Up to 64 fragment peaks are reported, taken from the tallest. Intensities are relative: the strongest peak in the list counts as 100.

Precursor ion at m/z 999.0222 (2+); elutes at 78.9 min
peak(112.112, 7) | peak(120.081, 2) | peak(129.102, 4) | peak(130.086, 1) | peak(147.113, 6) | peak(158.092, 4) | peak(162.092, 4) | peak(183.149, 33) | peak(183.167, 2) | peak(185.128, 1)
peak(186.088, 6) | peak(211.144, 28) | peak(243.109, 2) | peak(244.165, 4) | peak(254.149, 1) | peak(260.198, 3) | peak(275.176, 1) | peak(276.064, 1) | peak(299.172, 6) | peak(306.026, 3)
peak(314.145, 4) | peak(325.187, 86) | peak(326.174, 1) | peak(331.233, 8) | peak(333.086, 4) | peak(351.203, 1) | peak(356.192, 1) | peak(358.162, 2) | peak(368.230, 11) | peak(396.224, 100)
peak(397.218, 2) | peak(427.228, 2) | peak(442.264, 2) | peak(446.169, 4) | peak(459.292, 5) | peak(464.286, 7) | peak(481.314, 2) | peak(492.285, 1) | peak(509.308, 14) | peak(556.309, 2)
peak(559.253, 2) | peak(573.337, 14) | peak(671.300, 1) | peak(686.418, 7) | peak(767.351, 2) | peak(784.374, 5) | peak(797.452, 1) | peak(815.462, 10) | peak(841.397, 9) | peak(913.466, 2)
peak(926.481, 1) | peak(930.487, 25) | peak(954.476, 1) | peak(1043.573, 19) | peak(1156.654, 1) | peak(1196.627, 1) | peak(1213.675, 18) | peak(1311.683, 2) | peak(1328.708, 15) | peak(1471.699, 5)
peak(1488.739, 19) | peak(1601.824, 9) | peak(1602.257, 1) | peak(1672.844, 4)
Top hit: [Delta:H(2)C(2)]-ALNALC[Carbamidomethyl]DGLIDELNQALK
Certainty: very likely
Calculated monoisotopic mass: 1996.0299 Da
Mass error: -0.0 ppm
Precursor neutral mass: 1996.030 Da
Fragment assignments: y1 (147.113), y2 (260.198), y3 (331.233), y4 (459.292), y5 (573.337), y6 (686.418), y7 (815.462), y8 (930.487), y9 (1043.573), y10 (1156.654), y11 (1213.675), y12 (1328.708), y13 (1488.739), y14 (1601.824), y15 (1672.844), b2 (211.144), b3 (325.187), b4 (396.224), b5 (509.308), b7 (784.374), b8 (841.397), b9 (954.476), y1-H2O (129.102), y1-NH3 (130.086), y4-NH3 (442.264), y5-NH3 (556.309), y7-H2O (797.452), y8-NH3 (913.466), y12-NH3 (1311.683), y13-NH3 (1471.699), b5-NH3 (492.285), b7-NH3 (767.351), a2 (183.149), a4 (368.230), a5 (481.314), a9 (926.481), NA-CO internal (158.092), AL internal (185.128), NA internal (186.088), NQ internal (243.109), C[Carbamidomethyl]D internal (276.064), LNA internal (299.172), NQA internal (314.145), C[Carbamidomethyl]DG internal (333.086), LNQ internal (356.192), IDE internal (358.162), LNQA internal (427.228), LC[Carbamidomethyl]DG internal (446.169)

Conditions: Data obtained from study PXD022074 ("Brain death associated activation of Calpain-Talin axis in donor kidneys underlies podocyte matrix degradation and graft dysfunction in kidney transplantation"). The material is from Homo sapiens. Sample conditions: run type: fraction series; material: kidney cortex biopsy, pooled; fraction: gel slice 18. Enzyme used for proteolysis: trypsin. Recorded on Q Exactive HF.